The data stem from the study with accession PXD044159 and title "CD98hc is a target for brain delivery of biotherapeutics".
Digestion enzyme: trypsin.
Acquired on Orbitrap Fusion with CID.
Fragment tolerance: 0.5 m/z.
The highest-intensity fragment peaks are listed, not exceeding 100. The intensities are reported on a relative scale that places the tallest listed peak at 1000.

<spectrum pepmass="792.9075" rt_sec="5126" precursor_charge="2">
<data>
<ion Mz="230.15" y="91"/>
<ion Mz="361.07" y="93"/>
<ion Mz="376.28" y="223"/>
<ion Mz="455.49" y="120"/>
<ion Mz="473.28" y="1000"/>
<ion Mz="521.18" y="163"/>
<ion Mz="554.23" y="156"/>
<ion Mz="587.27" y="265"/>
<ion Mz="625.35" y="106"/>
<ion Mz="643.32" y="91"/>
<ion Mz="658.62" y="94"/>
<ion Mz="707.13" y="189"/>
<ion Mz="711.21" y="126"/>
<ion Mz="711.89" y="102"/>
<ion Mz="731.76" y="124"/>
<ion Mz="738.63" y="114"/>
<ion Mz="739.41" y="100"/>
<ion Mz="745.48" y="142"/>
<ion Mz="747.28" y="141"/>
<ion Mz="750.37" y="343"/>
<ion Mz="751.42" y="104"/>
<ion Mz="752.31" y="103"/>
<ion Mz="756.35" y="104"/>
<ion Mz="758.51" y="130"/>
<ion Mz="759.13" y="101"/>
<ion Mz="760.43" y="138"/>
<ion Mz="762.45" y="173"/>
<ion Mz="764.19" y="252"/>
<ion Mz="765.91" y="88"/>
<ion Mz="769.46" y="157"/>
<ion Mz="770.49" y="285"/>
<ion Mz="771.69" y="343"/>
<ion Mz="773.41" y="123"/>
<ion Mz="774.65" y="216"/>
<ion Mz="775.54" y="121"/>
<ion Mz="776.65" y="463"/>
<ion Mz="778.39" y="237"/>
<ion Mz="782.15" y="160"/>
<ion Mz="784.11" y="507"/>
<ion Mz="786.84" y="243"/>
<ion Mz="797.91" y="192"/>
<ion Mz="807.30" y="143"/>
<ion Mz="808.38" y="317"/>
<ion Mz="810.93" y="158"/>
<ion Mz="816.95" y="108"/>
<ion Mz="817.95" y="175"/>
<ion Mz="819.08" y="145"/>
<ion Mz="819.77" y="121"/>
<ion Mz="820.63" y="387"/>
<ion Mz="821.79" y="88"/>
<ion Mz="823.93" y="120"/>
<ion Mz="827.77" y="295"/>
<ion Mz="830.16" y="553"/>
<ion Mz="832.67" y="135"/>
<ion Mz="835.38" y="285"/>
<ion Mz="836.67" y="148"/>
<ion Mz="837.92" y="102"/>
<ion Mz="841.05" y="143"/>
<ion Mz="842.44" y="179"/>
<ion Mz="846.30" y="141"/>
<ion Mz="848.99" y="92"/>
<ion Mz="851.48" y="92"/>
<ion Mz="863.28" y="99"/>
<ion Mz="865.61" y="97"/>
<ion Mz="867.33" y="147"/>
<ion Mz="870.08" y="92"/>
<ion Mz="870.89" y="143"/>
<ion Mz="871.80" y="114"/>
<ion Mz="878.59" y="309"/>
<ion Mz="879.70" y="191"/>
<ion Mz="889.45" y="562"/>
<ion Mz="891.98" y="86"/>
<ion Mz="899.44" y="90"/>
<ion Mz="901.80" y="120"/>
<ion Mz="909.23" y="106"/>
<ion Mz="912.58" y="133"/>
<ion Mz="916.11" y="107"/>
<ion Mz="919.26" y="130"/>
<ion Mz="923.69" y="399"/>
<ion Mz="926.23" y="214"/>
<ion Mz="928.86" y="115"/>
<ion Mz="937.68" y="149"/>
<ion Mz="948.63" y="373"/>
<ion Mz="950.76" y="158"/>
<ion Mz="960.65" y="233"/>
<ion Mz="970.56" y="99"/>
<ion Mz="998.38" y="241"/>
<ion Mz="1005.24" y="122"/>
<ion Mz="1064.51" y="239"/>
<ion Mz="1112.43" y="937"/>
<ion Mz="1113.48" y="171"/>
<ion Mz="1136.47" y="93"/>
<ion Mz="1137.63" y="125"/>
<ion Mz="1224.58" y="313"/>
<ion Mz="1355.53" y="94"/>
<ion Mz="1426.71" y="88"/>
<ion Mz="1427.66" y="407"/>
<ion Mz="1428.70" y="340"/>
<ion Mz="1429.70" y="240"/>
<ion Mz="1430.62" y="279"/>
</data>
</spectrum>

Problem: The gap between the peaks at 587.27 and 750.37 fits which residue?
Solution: The gap comes to 163.10. The residue that fits is tyrosine (Y), residue mass 163.06.

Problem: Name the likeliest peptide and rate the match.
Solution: (tmt)-MC(cam)WQYNPK(tmt) (very strong, 99%)

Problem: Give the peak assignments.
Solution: 361.07: b1; 376.28: y1; 473.28: y2; 521.18: b2; 587.27: y3; 707.13: b3; 750.37: y4; 751.42: y4 iso1; 784.11: p-18^2; 835.38: b4; 878.59: y5; 879.70: y5 iso1; 998.38: b5; 1064.51: y6; 1112.43: b6; 1113.48: b6 iso1; 1224.58: y7

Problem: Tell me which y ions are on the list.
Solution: y1, y2, y3, y4, y5, y6 and y7.

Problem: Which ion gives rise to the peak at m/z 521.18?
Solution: The ion at m/z 521.18 is b2, corresponding to the first 2 residues (MC), charge 1+.

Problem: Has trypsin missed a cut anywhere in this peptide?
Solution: Zero.

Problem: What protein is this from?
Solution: Insulin-like growth factor 1 receptor (IGF1R, P08069), residues 1247 to 1254.